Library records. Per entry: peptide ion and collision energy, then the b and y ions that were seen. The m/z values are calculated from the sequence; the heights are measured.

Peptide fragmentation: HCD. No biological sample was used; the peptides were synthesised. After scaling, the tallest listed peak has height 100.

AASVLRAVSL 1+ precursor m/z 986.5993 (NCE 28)
230.11 5 "b3"
329.18 21 "b4"
442.27 13 "b5"
545.34 16 "y5"
598.37 100 "b6"
669.40 32 "b7"
768.47 37 "b8"
844.53 8 "y8"
855.50 50 "b9"

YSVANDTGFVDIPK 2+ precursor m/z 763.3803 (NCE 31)
147.11 15 "y1"
244.17 100 "y2"
251.10 38 "b2"
350.17 7 "b3"
357.25 16 "y3"
421.21 4 "b4"
472.28 15 "y4"
571.34 10 "y5"
588.80 1 "y11²⁺"
638.33 2 "y12²⁺"
650.28 3 "b6"
718.41 4 "y6"
775.43 18 "y7"
876.48 20 "y8"
955.42 2 "b9"
991.51 18 "y9"
1105.55 34 "y10"
1169.51 7 "b11"
1176.59 51 "y11"
1275.66 7 "y12"
1282.59 2 "b12"
1362.69 4 "y13"

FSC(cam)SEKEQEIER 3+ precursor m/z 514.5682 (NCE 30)
175.12 13 "y1"
235.11 17 "b2"
304.16 6 "y2"
417.25 11 "y3"
466.25 11 "y7²⁺"
530.77 6 "y8²⁺"
546.29 10 "y4"
574.28 40 "y9²⁺"
654.30 95 "y10²⁺"
674.35 11 "y5"
697.81 100 "y11²⁺"
803.39 16 "y6"
931.48 9 "y7"
1060.53 3 "y8"
1147.56 4 "y9"

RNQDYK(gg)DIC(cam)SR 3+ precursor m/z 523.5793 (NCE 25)
175.12 3 "y1"
262.15 8 "y2"
268.14 2 "y4²⁺"
399.21 7 "b3"
422.18 39 "y3"
446.72 23 "y6²⁺"
460.22 20 "b6²⁺"
514.24 49 "b4"
517.74 19 "b7²⁺"
528.25 28 "y7²⁺"
535.27 32 "y4"
574.28 9 "b8²⁺"
585.76 2 "y8²⁺"
650.29 100 "y5"
677.30 39 "b5"
892.43 12 "y6"
1034.46 4 "b7"

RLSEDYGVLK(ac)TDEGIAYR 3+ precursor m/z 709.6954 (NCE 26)
175.12 11 "y1"
338.18 17 "y2"
409.22 34 "y3"
411.19 5 "b7²⁺"
460.73 7 "b8²⁺"
462.72 3 "y8²⁺"
522.30 8 "y4"
547.78 17 "y9²⁺"
579.32 35 "y5"
601.29 13 "b5"
602.32 9 "b10²⁺"
604.32 21 "y10²⁺"
652.85 12 "b11²⁺"
653.85 5 "y11²⁺"
708.37 31 "y6"
764.36 7 "b6"
803.39 8 "b14²⁺"
821.38 47 "b7"
823.39 49 "y7"
920.45 93 "b8"
924.44 100 "y8"
1033.53 48 "b9"
1094.55 40 "y9"
1203.64 19 "b10"
1207.63 23 "y10"

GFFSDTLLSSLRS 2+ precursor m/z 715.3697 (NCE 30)
205.10 35 "b2"
262.15 11 "y2"
352.17 23 "b3"
375.24 9 "y3"
439.20 8 "b4"
462.27 34 "y4"
549.30 90 "y5"
554.22 4 "b5"
655.27 6 "b6"
662.38 100 "y6"
768.36 8 "b7"
775.47 48 "y7"
876.51 47 "y8"
881.44 5 "b8"
991.54 52 "y9"
1078.57 95 "y10"
1225.64 32 "y11"

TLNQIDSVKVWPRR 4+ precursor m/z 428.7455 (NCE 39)
175.12 46 "y1"
214.64 4 "y3²⁺"
215.14 16 "b2"
307.68 8 "y4²⁺"
343.21 4 "y8³⁺"
357.21 14 "y5²⁺"
421.26 26 "y6²⁺"
428.27 100 "y3"
470.80 10 "y7²⁺"
514.31 62 "y8²⁺"
571.83 59 "y9²⁺"
614.35 13 "y4"
628.37 20 "y10²⁺"
713.42 12 "y5"
841.52 5 "y6"

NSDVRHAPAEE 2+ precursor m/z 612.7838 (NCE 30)
148.06 6 "y1"
202.08 10 "b2"
277.10 11 "y2"
317.11 5 "b3"
348.14 4 "y3"
355.17 6 "b6²⁺"
390.69 25 "b7²⁺"
439.22 19 "b8²⁺"
445.19 76 "y4"
454.73 17 "y8²⁺"
474.74 38 "b9²⁺"
512.25 6 "y9²⁺"
516.23 16 "y5"
539.26 73 "b10²⁺"
555.76 10 "y10²⁺"
572.28 8 "b5"
653.29 4 "y6"
709.34 22 "b6"
780.37 100 "b7"
809.39 8 "y7"
908.46 5 "y8"
948.46 5 "b9"
1023.49 10 "y9"
1077.51 7 "b10"